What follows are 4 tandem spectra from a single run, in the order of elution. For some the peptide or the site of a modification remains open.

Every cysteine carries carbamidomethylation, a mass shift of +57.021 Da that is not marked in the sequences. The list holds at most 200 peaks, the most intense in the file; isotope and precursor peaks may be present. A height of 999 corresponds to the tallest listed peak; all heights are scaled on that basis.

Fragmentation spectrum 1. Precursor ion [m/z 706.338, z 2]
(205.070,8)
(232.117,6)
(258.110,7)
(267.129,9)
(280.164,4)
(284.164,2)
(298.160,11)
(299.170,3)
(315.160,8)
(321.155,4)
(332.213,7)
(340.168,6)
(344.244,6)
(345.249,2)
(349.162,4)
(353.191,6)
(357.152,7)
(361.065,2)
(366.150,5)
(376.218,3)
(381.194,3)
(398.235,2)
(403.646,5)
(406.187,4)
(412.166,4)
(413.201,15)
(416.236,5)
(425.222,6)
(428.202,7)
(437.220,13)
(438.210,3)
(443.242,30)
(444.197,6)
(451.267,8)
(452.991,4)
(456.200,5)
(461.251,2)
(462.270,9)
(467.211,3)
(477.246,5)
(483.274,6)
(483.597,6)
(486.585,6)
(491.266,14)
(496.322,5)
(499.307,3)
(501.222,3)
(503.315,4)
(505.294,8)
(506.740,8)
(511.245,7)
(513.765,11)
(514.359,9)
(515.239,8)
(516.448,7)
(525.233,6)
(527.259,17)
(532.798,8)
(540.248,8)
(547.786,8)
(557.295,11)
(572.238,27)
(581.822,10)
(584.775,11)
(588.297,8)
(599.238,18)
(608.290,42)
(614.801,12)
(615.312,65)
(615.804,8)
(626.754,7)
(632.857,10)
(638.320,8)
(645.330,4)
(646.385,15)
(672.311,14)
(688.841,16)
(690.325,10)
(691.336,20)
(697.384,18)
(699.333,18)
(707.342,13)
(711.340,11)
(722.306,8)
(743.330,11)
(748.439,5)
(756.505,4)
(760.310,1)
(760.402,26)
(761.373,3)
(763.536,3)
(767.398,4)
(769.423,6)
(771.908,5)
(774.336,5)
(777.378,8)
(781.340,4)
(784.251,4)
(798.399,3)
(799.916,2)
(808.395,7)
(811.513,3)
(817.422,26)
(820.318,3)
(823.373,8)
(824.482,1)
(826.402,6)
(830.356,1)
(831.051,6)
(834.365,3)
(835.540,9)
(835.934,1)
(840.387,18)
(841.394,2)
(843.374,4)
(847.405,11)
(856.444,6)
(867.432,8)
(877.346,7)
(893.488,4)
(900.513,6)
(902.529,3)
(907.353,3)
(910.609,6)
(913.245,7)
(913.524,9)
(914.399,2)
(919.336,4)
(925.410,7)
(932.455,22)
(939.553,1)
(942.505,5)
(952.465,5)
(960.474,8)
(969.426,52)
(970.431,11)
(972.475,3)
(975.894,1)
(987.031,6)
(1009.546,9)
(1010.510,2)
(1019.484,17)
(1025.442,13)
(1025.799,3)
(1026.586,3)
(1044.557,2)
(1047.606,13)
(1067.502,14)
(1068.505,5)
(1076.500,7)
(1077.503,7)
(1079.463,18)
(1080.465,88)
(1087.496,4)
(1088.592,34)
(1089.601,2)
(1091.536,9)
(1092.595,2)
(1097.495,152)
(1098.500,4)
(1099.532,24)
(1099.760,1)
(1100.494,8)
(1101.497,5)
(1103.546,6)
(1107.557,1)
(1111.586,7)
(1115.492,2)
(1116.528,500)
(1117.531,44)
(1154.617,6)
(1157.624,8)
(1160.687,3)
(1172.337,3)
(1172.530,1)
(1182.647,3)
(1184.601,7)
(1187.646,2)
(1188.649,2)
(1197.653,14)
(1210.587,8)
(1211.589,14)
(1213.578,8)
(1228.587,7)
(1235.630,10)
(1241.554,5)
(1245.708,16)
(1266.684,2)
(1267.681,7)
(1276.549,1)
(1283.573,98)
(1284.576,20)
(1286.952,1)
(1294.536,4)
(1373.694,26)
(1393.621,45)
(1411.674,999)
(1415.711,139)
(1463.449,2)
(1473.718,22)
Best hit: KWQEEMELYR
Reliability: secure, 99%
Ions assigned: b2-NH3 298.160, y2-NH3 321.155, b3-H2O 425.222, b3 443.242, y3 451.267, y8-H2O^2 540.248, y5 711.340, y6-NH3 823.373, y6 840.387, y6 M+1 841.394, y7 969.426, y7 M+1 970.431, y8-H2O 1079.463, y8-NH3 1080.465, y8 1097.495, y8 M+1 1098.500, y9 1283.573, y9 M+1 1284.576

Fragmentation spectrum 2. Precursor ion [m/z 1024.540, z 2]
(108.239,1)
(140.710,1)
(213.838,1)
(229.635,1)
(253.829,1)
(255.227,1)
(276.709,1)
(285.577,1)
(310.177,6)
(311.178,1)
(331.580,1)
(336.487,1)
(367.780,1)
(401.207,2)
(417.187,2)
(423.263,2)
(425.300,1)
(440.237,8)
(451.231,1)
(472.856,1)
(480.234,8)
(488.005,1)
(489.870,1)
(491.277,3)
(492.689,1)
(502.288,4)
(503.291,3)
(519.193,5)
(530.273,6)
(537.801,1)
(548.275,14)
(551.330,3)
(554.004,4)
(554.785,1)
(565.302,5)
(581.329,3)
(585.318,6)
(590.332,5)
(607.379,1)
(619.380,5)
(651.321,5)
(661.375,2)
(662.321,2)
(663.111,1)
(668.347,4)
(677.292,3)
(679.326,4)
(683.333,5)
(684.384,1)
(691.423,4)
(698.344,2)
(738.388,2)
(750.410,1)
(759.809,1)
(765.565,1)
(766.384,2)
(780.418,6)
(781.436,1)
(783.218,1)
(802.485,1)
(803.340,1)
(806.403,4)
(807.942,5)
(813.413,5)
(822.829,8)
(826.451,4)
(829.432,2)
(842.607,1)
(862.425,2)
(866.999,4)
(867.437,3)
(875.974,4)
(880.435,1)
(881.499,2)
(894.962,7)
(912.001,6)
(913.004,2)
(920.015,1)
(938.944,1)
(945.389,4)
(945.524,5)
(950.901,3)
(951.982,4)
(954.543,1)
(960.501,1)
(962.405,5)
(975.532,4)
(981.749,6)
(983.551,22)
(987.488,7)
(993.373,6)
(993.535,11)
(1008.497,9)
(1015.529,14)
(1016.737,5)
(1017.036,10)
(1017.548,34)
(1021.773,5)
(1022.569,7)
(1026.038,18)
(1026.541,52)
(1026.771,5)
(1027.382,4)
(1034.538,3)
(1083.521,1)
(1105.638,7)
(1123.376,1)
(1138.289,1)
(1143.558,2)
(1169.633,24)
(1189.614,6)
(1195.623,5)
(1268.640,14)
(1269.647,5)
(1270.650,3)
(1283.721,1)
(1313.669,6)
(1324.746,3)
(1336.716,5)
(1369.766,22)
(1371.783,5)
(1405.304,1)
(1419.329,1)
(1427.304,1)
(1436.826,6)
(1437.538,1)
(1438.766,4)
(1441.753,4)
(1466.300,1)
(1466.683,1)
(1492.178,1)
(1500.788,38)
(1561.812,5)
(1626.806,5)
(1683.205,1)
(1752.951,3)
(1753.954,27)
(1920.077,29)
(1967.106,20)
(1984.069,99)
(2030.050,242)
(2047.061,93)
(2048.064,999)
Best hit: EPAHLMSLFGGKPM(+15.99)IIYK
Reliability: uncertain, 60%
Next best: something else - uncertain, 40%
Ions assigned: y2 310.177, y2 M+1 311.178, b4-H2O 417.187, y3 423.263, b5-H2O 530.273, b5 548.275, y10^2 585.318, y5-CH4SO 619.380, a6 651.321, b6 679.326, b15^2 813.413, y15^2 875.974, b9-H2O 1008.497, p-H2O^2 1015.529, y9 1022.569, b10 1083.521, y10-CH4SO 1105.638, y10 1169.633, b12 1268.640, b12 M+1 1269.647, b12 M+2 1270.650, y13 1500.788, b15-CH4SO 1561.812, p 2048.064

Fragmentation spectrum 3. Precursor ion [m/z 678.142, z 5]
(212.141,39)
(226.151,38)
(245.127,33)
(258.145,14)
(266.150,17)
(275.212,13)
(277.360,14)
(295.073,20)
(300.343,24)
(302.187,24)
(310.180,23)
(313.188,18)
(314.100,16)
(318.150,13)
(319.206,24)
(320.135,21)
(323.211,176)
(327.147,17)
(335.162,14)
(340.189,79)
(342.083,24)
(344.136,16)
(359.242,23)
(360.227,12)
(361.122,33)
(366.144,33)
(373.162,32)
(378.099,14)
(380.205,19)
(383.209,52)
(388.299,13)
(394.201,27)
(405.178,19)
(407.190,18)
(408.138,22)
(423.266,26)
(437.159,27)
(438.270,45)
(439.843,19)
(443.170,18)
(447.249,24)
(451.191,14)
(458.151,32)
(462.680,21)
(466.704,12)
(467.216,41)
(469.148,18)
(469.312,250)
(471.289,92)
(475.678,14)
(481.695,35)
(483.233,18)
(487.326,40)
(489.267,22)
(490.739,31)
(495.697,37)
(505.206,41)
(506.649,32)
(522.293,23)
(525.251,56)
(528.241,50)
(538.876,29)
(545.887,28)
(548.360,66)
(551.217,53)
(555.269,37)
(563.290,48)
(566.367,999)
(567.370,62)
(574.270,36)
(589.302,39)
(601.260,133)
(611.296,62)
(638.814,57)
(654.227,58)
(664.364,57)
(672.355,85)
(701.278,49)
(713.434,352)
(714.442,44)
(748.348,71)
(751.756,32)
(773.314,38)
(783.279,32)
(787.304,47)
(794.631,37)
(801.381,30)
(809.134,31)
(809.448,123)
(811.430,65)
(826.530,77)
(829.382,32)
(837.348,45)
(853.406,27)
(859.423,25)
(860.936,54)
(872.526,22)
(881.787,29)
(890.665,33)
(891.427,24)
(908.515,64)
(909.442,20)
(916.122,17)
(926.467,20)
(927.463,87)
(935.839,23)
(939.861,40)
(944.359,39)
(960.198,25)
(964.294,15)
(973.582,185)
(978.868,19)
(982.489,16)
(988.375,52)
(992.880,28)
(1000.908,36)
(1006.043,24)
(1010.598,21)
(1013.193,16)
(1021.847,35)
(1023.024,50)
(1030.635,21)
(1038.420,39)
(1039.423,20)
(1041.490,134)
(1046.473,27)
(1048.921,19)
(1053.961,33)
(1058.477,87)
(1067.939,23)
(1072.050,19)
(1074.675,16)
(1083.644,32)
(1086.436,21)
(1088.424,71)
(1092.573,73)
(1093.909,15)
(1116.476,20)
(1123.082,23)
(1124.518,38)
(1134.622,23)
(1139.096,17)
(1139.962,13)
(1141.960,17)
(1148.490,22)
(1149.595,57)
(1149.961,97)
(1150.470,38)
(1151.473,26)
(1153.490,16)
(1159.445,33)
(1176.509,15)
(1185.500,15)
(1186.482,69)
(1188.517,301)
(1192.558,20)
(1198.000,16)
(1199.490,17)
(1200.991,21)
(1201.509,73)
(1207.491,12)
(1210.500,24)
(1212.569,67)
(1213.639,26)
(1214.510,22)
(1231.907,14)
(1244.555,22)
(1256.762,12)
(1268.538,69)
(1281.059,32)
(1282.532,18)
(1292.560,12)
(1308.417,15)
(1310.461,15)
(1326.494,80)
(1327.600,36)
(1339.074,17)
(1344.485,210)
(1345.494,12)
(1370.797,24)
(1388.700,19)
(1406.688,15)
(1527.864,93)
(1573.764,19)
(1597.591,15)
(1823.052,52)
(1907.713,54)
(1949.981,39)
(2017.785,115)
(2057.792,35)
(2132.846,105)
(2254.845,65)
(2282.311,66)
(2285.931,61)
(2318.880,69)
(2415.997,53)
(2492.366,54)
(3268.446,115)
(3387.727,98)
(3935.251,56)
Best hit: VESKYGPPCPSCPAPEFLGGPSVFLFPPKPK
Reliability: uncertain, 60%
Next best: something else - uncertain, 40%
Ions assigned: int(PAP) 266.150, int(VFL) 360.227, y4 469.312, y5 566.367, y5 M+1 567.370, b5-H2O 589.302, y6 713.434, y6 M+1 714.442, y7 826.530, y26^3 927.463, y8 973.582, b11-NH3 1185.500, y11 1256.762, y13 1370.797

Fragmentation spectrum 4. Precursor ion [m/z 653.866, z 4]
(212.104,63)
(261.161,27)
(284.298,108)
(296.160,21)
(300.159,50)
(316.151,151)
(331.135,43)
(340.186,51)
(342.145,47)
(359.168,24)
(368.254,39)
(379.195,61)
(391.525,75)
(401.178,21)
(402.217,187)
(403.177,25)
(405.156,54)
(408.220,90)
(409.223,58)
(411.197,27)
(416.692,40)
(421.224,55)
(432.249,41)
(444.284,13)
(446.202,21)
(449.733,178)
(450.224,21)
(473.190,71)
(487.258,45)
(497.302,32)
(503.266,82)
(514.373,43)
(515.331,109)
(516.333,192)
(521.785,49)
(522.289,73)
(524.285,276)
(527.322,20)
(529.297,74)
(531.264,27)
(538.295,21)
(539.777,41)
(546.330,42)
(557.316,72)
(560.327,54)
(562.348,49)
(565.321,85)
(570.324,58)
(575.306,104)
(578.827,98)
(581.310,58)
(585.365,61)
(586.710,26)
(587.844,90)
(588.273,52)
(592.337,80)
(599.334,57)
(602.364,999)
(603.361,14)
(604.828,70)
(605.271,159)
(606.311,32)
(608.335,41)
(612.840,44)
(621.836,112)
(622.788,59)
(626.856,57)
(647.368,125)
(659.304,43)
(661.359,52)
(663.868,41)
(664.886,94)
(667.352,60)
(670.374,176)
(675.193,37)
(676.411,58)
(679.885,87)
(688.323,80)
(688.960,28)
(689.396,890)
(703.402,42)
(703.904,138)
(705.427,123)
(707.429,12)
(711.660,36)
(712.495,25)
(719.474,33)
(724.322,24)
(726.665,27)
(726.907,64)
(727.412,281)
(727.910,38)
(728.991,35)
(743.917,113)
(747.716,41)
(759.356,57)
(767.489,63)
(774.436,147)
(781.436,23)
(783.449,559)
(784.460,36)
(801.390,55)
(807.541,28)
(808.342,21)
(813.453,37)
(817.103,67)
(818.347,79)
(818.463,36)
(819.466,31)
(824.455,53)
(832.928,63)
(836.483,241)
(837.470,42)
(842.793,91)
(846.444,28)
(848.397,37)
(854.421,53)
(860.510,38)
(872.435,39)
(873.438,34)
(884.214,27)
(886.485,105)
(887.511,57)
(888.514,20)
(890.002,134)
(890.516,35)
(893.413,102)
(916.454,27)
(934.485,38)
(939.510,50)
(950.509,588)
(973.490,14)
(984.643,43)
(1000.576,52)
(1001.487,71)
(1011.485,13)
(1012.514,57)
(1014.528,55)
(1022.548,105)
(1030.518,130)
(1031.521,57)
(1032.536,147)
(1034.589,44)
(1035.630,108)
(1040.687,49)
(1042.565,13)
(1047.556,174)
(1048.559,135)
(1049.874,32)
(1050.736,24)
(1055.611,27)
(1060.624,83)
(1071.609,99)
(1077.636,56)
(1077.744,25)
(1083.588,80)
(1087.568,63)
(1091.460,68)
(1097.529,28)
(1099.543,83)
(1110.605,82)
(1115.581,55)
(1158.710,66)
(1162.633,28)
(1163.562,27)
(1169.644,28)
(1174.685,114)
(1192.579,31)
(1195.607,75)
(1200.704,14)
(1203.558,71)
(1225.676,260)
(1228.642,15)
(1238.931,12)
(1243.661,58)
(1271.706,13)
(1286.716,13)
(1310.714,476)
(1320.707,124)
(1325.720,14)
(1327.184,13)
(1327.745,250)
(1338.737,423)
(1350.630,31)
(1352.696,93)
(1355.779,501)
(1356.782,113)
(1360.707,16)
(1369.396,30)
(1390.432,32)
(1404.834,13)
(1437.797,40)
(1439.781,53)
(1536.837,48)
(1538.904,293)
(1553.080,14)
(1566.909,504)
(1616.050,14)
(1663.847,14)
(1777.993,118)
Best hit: KLLEGEESRISLPLPNFSSLNLR
Reliability: probable, 90%
Ions assigned: int(PNFS) 446.202, y4 515.331, b9^2 521.785, y9^2 524.285, y5 602.364, b11-H2O^2 612.840, b11^2 621.836, b6 670.374, y6 689.396, b13^2 726.907, b14-H2O^2 774.436, b14^2 783.449, b22^3 813.453, y7-H2O 818.463, y7-H2O M+1 819.466, y8 950.509, b9 1042.565, y9 1047.556, y9 M+1 1048.559, b12-NH3 1338.737

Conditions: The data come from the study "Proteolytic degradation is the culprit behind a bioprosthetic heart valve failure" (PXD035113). The origin of the sample is Homo sapiens. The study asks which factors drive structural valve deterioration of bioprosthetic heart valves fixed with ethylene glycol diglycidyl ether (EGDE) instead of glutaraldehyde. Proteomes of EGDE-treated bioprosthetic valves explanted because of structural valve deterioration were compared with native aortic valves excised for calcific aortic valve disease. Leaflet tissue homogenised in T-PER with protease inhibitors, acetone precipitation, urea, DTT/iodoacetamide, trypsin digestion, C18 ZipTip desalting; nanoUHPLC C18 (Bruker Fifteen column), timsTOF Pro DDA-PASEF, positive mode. Protease used: trypsin.